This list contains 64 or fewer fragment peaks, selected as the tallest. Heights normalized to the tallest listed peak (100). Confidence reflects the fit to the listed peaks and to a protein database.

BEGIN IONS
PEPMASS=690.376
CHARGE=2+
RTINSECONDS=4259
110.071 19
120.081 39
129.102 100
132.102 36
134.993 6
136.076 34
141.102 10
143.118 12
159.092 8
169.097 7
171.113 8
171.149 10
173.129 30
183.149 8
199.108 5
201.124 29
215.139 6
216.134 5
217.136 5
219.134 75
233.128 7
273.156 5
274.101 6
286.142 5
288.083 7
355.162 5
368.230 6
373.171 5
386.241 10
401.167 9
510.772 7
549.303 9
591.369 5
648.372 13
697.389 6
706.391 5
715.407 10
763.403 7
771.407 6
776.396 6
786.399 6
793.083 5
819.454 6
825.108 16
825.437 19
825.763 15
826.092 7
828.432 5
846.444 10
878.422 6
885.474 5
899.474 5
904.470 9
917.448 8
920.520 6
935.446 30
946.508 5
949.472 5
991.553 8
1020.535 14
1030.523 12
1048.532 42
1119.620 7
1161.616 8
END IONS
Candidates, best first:
1) GSKIYVDDGLISL 99%
PTMs: none
Calculated mass: 1378.7344 Da
Explained intensity: 42%
Cleavages seen: 10 of 12
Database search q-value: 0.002
Protein: Pyruvate kinase PKM (PKM, P14618)
Species: Homo sapiens
Observed mass: 1378.737 Da
Residues the ladder does not order: G1-K3
Peak annotations: y1 (132.102) | imm Y (136.076) | y2-H2O (201.124) | y2 (219.134) | b3 (273.156) | internal DGL (286.142) | internal DDG (288.083) | b4-H2O (368.230) | b4 (386.241) | internal DDGL (401.167) | b5 (549.303) | b6 (648.372) | b7 (763.403) | b8 (878.422) | b9 (935.446) | a10 (1020.535) | b10-H2O (1030.523) | b10 (1048.532) | b11 (1161.616)

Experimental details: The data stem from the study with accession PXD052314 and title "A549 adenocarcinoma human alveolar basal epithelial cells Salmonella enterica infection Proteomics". The study covers Escherichia coli and Homo sapiens. The sample: strain: A549; material: cells. Peptides analyzed as is, no protease digest. Spectra from Orbitrap Exploris 480, fragmentation method HCD.